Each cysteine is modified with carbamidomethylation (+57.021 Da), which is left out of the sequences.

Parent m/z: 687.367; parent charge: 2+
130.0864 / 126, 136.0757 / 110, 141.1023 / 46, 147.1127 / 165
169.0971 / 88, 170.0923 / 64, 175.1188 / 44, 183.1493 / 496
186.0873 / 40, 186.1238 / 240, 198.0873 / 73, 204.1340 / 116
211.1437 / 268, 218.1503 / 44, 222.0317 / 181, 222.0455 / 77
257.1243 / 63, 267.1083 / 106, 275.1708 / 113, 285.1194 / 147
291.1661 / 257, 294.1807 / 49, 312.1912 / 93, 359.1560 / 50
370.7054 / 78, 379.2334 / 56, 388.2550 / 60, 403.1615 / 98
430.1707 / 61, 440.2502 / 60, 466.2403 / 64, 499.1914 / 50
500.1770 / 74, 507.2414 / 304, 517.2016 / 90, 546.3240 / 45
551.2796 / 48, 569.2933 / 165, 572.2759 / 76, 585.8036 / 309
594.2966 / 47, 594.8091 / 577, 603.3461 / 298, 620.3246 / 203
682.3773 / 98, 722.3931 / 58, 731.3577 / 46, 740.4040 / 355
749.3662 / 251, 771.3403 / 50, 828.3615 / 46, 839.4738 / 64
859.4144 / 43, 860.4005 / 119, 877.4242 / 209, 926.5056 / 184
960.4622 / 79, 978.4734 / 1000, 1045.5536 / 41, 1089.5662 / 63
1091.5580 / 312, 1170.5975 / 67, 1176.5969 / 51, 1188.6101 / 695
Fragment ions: y1 +K 147.1127; y2 +G 204.1340; y3 +S 291.1661; y5 +SE 507.2414; y6 +I 620.3246; y7 +E 749.3662; y8 +Q 877.4242; y9 +T 978.4734; y10 +L 1091.5580; y11 +P 1188.6101; y11++ 594.8091; b2 +GK 186.1238; b11 1170.5975; b11++ 585.8036; y1-NH3 130.0864; y7-H2O 731.3577; y8-H2O 859.4144; y8-NH3 860.4005; y9-H2O 960.4622; b2-NH3 169.0971; b4-NH3 379.2334; int(PL-CO) 183.1493; int(PL) 211.1437; int(PLT-H2O) 294.1807; int(PLT) 312.1912; int(TQE) 359.1560; int(PLTQ) 440.2502; int(PLTQE) 569.2933; int(PLTQEI) 682.3773
Peptide call: GKPLTQEISESGK [0.99]
Modifications: none
Elemental formula: C58H100N16O22
Intensity explained: 68%
Bonds covered: 10 of 12
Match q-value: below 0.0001
Neutral mass: 1372.719 Da
Stretches of unproven order: G1-K2, S9-E10

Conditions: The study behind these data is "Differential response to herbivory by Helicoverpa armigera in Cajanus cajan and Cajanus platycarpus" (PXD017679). The sample derives from Cajanus cajan. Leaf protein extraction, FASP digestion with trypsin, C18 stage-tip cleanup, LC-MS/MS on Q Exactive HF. Sample conditions: material: leaf. Digestion of the proteins employed trypsin. Spectra from Q Exactive HF.